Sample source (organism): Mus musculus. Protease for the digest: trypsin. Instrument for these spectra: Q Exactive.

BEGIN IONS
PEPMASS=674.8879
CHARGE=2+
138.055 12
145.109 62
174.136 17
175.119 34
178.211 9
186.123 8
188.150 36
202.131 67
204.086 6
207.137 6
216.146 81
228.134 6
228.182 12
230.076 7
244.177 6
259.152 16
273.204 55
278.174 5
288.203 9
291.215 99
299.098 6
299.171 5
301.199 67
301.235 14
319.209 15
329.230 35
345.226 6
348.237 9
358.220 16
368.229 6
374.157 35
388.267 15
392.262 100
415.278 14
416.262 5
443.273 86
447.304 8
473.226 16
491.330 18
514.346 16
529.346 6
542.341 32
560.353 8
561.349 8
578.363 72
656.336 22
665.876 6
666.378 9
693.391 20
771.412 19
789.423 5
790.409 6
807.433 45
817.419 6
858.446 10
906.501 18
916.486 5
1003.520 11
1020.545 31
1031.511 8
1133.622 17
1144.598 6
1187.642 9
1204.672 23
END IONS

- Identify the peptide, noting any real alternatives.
  [iTRAQ4plex]-AINVNDSVTK[iTRAQ4plex]
Posterior probability: 0.99

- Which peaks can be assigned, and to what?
  145.109 → intact tag
188.150 → a1
216.146 → b1
228.134 → int IN
230.076 → int ND
273.204 → y1-H2O
291.215 → y1
301.235 → a2
329.230 → b2
392.262 → y2
415.278 → a3
443.273 → b3
491.330 → y3
514.346 → a4
542.341 → b4
560.353 → y4-H2O
578.363 → y4
665.876 → parent-H2O 2+
666.378 → parent-NH3 2+
693.391 → y5
771.412 → b6
789.423 → y6-H2O
790.409 → y6-NH3
807.433 → y6
858.446 → b7
906.501 → y7
1003.520 → y8-NH3
1020.545 → y8
1133.622 → y9

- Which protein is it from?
  Adenosylhomocysteinase (Ahcy, P50247), residues 177 to 186; the same sequence is also encoded elsewhere (other genes: 3).

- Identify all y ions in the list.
  y1, y2, y3, y4, y5, y6, y7, y8 and y9.